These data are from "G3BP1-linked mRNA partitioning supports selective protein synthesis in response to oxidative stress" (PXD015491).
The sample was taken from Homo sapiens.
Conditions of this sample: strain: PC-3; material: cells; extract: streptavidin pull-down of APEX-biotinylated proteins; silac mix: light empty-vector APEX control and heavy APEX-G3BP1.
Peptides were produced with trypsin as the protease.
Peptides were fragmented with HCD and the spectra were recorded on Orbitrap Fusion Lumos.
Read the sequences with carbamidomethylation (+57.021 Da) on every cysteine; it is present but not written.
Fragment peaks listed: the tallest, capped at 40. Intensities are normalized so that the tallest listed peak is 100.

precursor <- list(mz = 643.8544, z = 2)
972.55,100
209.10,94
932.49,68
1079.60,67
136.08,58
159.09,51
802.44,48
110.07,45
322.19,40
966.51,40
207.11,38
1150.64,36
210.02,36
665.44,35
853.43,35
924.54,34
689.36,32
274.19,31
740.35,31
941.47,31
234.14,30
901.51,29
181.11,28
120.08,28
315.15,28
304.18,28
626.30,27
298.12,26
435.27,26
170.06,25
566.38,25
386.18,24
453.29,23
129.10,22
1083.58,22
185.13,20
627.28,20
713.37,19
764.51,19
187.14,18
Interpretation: AYQCVVLLQGK[+8.0142]
ID confidence: strong, 85%
Modified residues: a heavy SILAC label on K11
Molecular formula: C51[13C]6H95N13[15N]2O16S
Precursor error: -0.1 ppm
Intensity explained: 16%
Bonds covered: 5 of 10
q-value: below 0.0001
Observed mass: 1285.694 Da
Fragment assignments:
m/z 453.29: y4
m/z 566.38: y5
m/z 665.44: y6
m/z 764.51: y7
m/z 924.54: y8
m/z 207.11: a2
m/z 136.08: Imm-Y